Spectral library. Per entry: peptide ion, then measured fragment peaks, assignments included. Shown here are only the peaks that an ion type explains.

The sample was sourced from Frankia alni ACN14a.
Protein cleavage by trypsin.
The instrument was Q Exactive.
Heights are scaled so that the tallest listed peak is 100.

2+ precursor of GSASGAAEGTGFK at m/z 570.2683
(84.045 5.0) = immonium E-H2O
(84.081 10.9) = immonium K-NH3
(101.071 5.7) = internal GA-CO
(102.055 11.4) = immonium E
(117.066 18.8) = a2
(127.050 5.8) = b2-H2O
(129.066 4.0) = internal GA
(129.102 13.2) = y1-H2O
(130.086 5.3) = y1-NH3
(131.081 24.7) = internal SA-CO
(141.065 6.0) = internal SA-H2O
(143.081 3.3) = internal AA
(145.061 50.9) = b2
(147.112 21.7) = y1
(159.076 29.0) = internal SA
(169.061 3.3) = internal EG-H2O
(173.091 16.5) = internal AE-CO
(187.070 4.3) = internal EG
(198.087 100.0) = b3-H2O
(200.102 10.4) = internal GAA
(201.085 6.0) = internal AE
(216.097 27.1) = b3
(240.095 4.3) = internal AEG-H2O
(246.106 3.8) = internal SAS
(258.108 19.3) = internal AEG
(285.118 13.6) = b4-H2O
(287.135 5.6) = internal ASGA
(288.117 3.3) = internal EGT
(294.180 5.2) = y2
(303.128 14.2) = b4
(329.145 3.6) = internal GAAE
(342.139 10.0) = b5-H2O
(351.204 29.4) = y3
(413.175 12.5) = b6-H2O
(452.248 11.1) = y4
(489.236 4.5) = y11-H2O++
(509.271 48.5) = y5
(620.298 5.8) = y6-H2O
(638.312 45.0) = y6
(709.350 79.0) = y7
(780.387 36.2) = y8
(819.391 4.0) = y9-H2O
(837.409 90.6) = y9
(924.442 72.9) = y10
(995.475 5.7) = y11
Confidence in the match: 0.99